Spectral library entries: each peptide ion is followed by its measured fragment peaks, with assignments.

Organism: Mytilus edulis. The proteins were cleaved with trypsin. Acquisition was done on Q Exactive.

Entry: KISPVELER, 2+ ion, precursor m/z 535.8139
84.0446 8 immonium E-H2O
84.0810 86 immonium K-NH3
86.0966 46 immonium L/I
101.0708 8
101.1073 9 a(1)
102.0548 7 immonium E
110.0713 9
120.0805 11
129.1019 100
130.0861 11
136.0752 8
147.1124 18
167.0550 8
171.1126 7
173.1278 8
175.1186 17 y(1)
186.1232 7
197.1642 14
199.1802 8
224.1747 6 b(2)-H2O
242.1847 6 b(2)
260.1957 5
299.0606 23
367.1960 5
371.7062 6 y(6)^2
415.0350 6
417.2437 8 y(3)
479.7774 5
487.2112 5
527.3013 5 prec-NH3^2
546.2853 6 y(4)
581.2878 5
645.3538 6 y(5)
660.3454 4
668.3257 8
713.3778 6
742.4067 33 y(6)
829.4387 77 y(7)
845.4736 8
942.5210 22 y(8)
Estimated confidence: 0.99

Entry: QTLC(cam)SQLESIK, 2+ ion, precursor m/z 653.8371
101.0708 40 a(1)
102.0546 17 immonium E
110.0713 24
120.0805 56
129.0653 19
129.1018 100 y(1)-H2O
130.0859 42 y(1)-NH3
131.1173 19
133.0426 56 immonium C(cam)
136.0753 79
140.0701 40
147.1122 66 y(1)
157.1330 15
173.1281 54 int. SI-CO
175.1185 23
184.1071 24
185.0917 32
199.0704 14
201.1226 28 int. SI
202.1178 17 a(2)
212.1020 31 b(2)-H2O
230.1124 23 b(2)
251.1486 14
260.1959 18 y(2)
308.1591 18
312.1537 16
343.1969 18 b(3)
347.2278 47 y(3)
350.2169 18
476.2705 33 y(4)
589.3549 37 y(5)
644.8295 43 prec-H2O^2
717.4070 14 y(6)
804.4433 73 y(7)
964.4755 86 y(8)
1004.4919 16
1029.4615 21 b(9)-H2O
1077.5620 38 y(9)
1078.5507 17
1101.4673 15
Estimated confidence: 0.99

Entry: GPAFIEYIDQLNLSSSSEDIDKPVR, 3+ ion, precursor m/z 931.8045
226.1177 50 b(3)
243.1336 13 int. IE
244.0916 17 int. DQ
279.0963 14
294.1797 14
328.1646 13
345.1907 40 a(4)
357.1751 19 int. IDQ
371.2381 42 y(3)
373.1848 25 b(4)
381.2112 12
458.2749 23 a(5)
486.2719 14 b(5)
499.3329 100 y(4)
614.3631 18 y(5)
724.3486 13
727.4467 30 y(6)
778.3699 13 b(7)
842.4736 17 y(7)
894.4524 11 y(16)^2
953.4142 44
971.5060 17 y(8)
1058.5471 24 y(9)
1066.5005 27
1137.5344 22
1145.5684 30 y(10)
1154.5642 16 y(20)^2
1232.6027 61 y(11)
1252.5725 23
1253.5634 29
1319.6375 99 y(12)
1400.6327 15
1432.7223 36 y(13)
1515.6459 17
1529.7273 12 y(14)-NH3
1546.7583 52 y(14)
1659.8658 24 y(15)
1660.8412 17
1902.9312 11 y(17)
1903.9606 14
Estimated confidence: 0.99

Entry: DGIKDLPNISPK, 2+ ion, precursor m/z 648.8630
101.0708 13
102.0549 10
110.0708 18
120.0804 27
129.1018 100 y(1)-H2O
130.0860 15 y(1)-NH3
136.0755 26
143.1173 8
147.1125 33 y(1)
175.1187 14
187.1433 38
201.1224 11 int. IS
212.1021 13 int. PN
215.1388 14
219.1149 8
226.1178 8
226.1529 14 y(2)-H2O
234.1224 8
242.1482 8
244.1644 63 y(2)
258.1435 11 a(3)
272.1681 9
325.1855 9 int. LPN
331.1958 24 y(3)
412.2165 8 int. PNIS
487.2964 22
506.2937 17 y(9)^2
529.2610 14 b(5)
642.3441 17 b(6)
655.3747 41 y(6)
714.4230 15
768.4538 16 y(7)
797.4558 11
853.4346 18 b(8)
883.4839 35 y(8)
1011.5806 20 y(9)
1017.5504 19
1018.5414 16
1056.5220 8
1081.5341 8
Estimated confidence: 0.99